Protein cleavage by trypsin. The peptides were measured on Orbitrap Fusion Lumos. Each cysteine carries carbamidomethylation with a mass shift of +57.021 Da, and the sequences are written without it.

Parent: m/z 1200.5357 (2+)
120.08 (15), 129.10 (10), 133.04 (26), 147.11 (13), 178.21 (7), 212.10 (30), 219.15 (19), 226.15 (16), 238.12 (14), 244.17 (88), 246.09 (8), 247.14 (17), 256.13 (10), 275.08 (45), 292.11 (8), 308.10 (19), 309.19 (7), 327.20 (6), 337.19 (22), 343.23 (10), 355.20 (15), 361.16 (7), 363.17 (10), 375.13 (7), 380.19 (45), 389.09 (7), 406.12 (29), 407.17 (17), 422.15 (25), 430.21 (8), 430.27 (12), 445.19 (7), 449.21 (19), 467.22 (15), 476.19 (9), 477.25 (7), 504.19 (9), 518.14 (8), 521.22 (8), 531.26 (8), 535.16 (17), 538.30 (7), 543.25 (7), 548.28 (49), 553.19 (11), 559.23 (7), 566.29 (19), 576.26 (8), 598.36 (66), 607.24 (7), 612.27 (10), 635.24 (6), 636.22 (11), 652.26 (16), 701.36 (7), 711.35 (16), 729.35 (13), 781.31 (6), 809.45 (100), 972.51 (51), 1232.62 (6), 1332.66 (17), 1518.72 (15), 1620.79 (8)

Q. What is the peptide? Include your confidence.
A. VFCNMETGETCVYPNPASVPK
Assignment confidence: very strong, 99%

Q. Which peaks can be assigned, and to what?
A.
120.08 immonium F
129.10 y1-H2O+
133.04 immonium C(cam)
147.11 y1+
212.10 int(PN)
219.15 a2+
226.15 y2-H2O+
238.12 int(PAS-H2O)
244.17 y2+
246.09 int(NM)
247.14 b2+
256.13 int(PAS)
275.08 int(CN)
308.10 int(FC)
343.23 y3+
355.20 int(PASV)
361.16 int(TCV)
380.19 int(PNPA)
406.12 int(CNM)
407.17 b3+
422.15 int(FCN)
430.27 y4+
467.22 int(PNPAS)
504.19 b4-NH3+
521.22 b4+
535.16 int(CNME)
553.19 int(FCNM)
566.29 int(PNPASV)
598.36 y6+
652.26 b5+
809.45 y8+
972.51 y9+
1332.66 y12+
1518.72 y14+